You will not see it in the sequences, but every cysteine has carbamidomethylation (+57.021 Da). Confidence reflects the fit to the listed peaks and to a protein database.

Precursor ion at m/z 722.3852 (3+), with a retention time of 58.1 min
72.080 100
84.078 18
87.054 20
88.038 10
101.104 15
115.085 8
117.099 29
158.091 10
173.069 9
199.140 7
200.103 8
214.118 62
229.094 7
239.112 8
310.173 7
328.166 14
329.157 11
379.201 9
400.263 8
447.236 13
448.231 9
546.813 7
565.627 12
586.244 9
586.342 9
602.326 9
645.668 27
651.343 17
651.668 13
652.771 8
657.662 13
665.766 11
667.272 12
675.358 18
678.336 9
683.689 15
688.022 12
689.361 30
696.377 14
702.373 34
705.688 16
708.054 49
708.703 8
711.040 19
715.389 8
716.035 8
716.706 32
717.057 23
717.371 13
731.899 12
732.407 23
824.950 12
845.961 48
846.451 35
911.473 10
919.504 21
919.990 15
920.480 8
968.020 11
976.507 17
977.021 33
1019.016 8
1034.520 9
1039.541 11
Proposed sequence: VNNFGK[+43.0058]ANALIQHEWRPK [40%]
Neutral mass: 2164.134 Da
Labelled peaks:
72.080 100 V immonium
84.078 18 none
87.054 20 N immonium
88.038 10 none
101.104 15 none
115.085 8 none
117.099 29 none
158.091 10 none
173.069 9 none
199.140 7 none
200.103 8 none
214.118 62 b2
229.094 7 none
239.112 8 none
310.173 7 none
328.166 14 b3
329.157 11 none
379.201 9 none
400.263 8 y3
447.236 13 internal FGK[+43.0058]A
448.231 9 none
546.813 7 none
565.627 12 none
586.244 9 none
586.342 9 y4
602.326 9 none
645.668 27 none
651.343 17 y16+++
651.668 13 none
652.771 8 none
657.662 13 none
665.766 11 none
667.272 12 none
675.358 18 none
678.336 9 none
683.689 15 none
688.022 12 none
689.361 30 y17+++
696.377 14 y11++
702.373 34 none
705.688 16 none
708.054 49 none
708.703 8 none
711.040 19 none
715.389 8 y5
716.035 8 none
716.706 32 prec-NH3+++
717.057 23 none
717.371 13 b13-NH3++
731.899 12 y12++
732.407 23 none
824.950 12 none
845.961 48 y14++
846.451 35 none
911.473 10 none
919.504 21 y15++
919.990 15 none
920.480 8 none
968.020 11 y16-NH3++
976.507 17 y16++
977.021 33 none
1019.016 8 none
1034.520 9 none
1039.541 11 none

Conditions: Species: Morus alba. For digestion, trypsin was used. For these measurements the instrument was 6550 iFunnel Q-TOF LC/MS and fragmentation was done by CID.